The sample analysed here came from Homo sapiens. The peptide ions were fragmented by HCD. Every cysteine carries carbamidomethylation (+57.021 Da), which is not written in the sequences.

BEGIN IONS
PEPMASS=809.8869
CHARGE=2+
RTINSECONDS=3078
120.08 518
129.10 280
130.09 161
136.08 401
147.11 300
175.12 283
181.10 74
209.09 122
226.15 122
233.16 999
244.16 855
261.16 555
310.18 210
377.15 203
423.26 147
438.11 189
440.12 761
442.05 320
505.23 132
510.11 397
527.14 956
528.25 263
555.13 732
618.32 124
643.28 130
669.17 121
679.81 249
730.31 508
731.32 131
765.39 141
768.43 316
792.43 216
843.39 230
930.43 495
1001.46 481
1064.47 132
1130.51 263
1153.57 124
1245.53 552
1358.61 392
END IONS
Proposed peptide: FILDEASLSDTHDR (99%)
Elemental formula: C69H107N19O26 | Backbone bonds with an ion: 10 of 13 | Protein match: DNA repair and recombination protein RAD54-like (RAD54L, Q92698) | Precursor neutral mass: 1617.759 Da | Stretches of unproven order: F1-I2, T11-D13
Assignments:
a2+	233.16
b2+	261.16
y11+	1245.53
imm. F	120.08
y6+	730.31
y8+	930.43
y9+	1001.46
y12+	1358.61
y1+	175.12
y4+	528.25
y10+	1130.51
y12++	679.81
y7+	843.39
y5+	643.28
b5+	618.32